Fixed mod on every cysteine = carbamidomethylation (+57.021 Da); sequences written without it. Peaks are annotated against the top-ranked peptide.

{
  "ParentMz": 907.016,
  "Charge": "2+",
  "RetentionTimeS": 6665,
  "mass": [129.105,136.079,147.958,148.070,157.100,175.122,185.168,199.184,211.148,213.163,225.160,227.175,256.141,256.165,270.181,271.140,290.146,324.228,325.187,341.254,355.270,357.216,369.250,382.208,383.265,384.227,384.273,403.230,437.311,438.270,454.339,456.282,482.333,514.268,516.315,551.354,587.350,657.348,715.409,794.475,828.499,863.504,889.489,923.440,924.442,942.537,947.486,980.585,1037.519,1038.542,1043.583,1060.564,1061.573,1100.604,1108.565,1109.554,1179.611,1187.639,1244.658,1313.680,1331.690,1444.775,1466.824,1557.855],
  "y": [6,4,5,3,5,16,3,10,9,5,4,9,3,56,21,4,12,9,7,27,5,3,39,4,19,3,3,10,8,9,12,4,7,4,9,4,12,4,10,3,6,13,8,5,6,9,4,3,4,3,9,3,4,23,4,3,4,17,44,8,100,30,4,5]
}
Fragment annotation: 227.175 [internal LI]; 256.165 [b(3)+]; 270.181 [internal GVL]; 290.146 [y(2)+]; 341.254 [a(4)+]; 369.250 [b(4)+]; 383.265 [internal GVLI]; 403.230 [y(3)+]; 454.339 [a(5)+]; 482.333 [b(5)+]; 516.315 [y(4)+]; 551.354 [b(6)-H2O+]; 587.350 [y(5)+]; 657.348 [y(13)-H2O++]; 715.409 [y(6)+]; 828.499 [y(7)+]; 942.537 [y(8)+]; 1043.583 [y(9)+]; 1100.604 [y(10)+]; 1187.639 [y(11)+]; 1244.658 [y(12)+]; 1313.680 [y(13)-H2O+]; 1331.690 [y(13)+]; 1444.775 [y(14)+]; 1557.855 [y(15)+]
First choice: VGVLISGSGTNLQALIDR
How sure: 0.99
Calculated monoisotopic mass: 1812.0105 Da
Matched intensity: 71%
Cleavages seen: 14 of 17
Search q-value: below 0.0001
Protein match: Trifunctional purine biosynthetic protein adenosine-3 (NEMVEDRAFT_v1g114087, A7SD96)
Position in protein: 824-841
Organism: Nematostella vectensis

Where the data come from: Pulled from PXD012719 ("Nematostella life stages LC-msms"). Material from Nematostella vectensis was analysed. The protein sample was treated with trypsin for digestion. The spectra come from Q Exactive, and fragmentation was by HCD.